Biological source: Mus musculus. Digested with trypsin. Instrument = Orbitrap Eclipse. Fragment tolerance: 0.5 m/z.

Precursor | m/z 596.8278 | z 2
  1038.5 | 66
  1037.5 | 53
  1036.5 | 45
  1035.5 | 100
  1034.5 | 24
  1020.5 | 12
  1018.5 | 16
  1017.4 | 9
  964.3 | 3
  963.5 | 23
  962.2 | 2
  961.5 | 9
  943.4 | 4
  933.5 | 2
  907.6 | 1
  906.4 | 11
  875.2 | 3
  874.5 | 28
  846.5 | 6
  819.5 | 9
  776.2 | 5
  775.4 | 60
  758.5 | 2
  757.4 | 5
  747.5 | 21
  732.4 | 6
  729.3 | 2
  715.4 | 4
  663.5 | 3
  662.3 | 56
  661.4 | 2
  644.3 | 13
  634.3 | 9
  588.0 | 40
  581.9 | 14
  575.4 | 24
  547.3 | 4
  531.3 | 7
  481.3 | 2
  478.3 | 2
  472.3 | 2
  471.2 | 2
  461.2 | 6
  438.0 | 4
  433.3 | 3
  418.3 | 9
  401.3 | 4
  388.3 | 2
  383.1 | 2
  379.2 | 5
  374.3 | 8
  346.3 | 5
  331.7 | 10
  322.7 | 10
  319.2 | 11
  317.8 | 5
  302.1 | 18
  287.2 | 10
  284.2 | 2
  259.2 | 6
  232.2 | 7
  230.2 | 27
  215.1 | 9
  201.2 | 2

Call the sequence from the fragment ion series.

The precursor at m/z 596.8278 with charge 2+ has a neutral mass of 1191.641 Da.

The y ions, taken from the C-terminus, build up from water plus a proton (19.018):
y2 232.2: +213.2 = a gap that may be G + R, or N + V (this step gives no order)
y3 319.2: +87.0 = S
y4 418.3: +99.1 = V
y5 531.3: +113.0 = L/I
y7 732.4: +201.1 = a gap that may be N + S (this step gives no order)
y8 819.5: +87.1 = S
y9 906.4: +86.9 = S
From the last y ion to the intact peptide (MH+): 286.2 = G with the terminal +229.16

Here is the b series, read from the N-terminus and starting from a proton (1.007):
b1 287.2: +286.2 = G with the terminal +229.16
b2 374.3: +87.1 = S
b3 461.2: +86.9 = S
b4 575.4: +114.2 = N
b5 662.3: +86.9 = S
b6 775.4: +113.1 = L/I
b7 874.5: +99.1 = V
b8 961.5: +87.0 = S
b9 1018.5: +57.0 = G
Whole peptide (MH+, less water) minus the last b ion: 156.1 = R

The peptide assignment is [+229.1629]-GSSNSLVSGR, for which the calculated mass is 1191.641 Da. The mass differences alone cannot distinguish L from I.

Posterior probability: 0.99
Peak labels: 232.2 [y2 +GR], 319.2 [y3 +S], 418.3 [y4 +V], 531.3 [y5 +L], 732.4 [y7 +NS], 819.5 [y8 +S], 906.4 [y9 +S], 287.2 [b1 +[+229.1629]-G], 374.3 [b2 +S], 461.2 [b3 +S], 575.4 [b4 +N], 662.3 [b5 +S], 775.4 [b6 +L], 874.5 [b7 +V], 961.5 [b8 +S], 1018.5 [b9 +G], 215.1 [y2-NH3], 302.1 [y3-NH3], 715.4 [y7-NH3], 644.3 [b5-H2O], 757.4 [b6-H2O], 943.4 [b8-H2O], 259.2 [a1], 346.3 [a2], 433.3 [a3], 547.3 [a4], 634.3 [a5], 846.5 [a7], 588.0 [p-H2O 2+], 907.6 [y9 isotope]